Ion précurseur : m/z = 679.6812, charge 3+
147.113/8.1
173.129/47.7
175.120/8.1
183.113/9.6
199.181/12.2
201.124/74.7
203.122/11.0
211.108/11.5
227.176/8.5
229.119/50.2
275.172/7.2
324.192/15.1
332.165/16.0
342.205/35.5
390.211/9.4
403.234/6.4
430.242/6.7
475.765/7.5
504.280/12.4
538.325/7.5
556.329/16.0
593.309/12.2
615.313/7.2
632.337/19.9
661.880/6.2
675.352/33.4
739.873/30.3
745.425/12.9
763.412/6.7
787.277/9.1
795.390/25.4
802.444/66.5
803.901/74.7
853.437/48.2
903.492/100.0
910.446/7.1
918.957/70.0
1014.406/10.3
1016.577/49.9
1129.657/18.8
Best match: TVMVQEGNVEGAYRTLNR
Estimated confidence: 0.90
Calculated monoisotopic mass: 2036.0109 Da; Intensity explained: 52%; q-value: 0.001; From protein: Small ribosomal subunit protein bS21m (Mrps21, P58059); Precursor neutral mass: 2036.022 Da; Order not shown by the fragments: T1-V2, G7-E10, G11-N17
Fragment annotation:
173.129 a2
175.120 y1
183.113 b2-H2O
201.124 b2
211.108 VE-H2O internal
229.119 VE internal
332.165 b3
475.765 y8(2+)
675.352 y12(2+)
739.873 y13(2+)
795.390 y14-NH3(2+)
803.901 y14(2+)
853.437 y15(2+)
910.446 y16-NH3(2+)
918.957 y16(2+)

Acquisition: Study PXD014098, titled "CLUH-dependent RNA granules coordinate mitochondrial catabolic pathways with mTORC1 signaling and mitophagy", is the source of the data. The sample analysed here came from Mus musculus. Sample conditions: material: primary hepatocytes; genotype: liver-specific Cluh knockout. Enzyme: trypsin. Instrument: Q Exactive (fragmentation by HCD).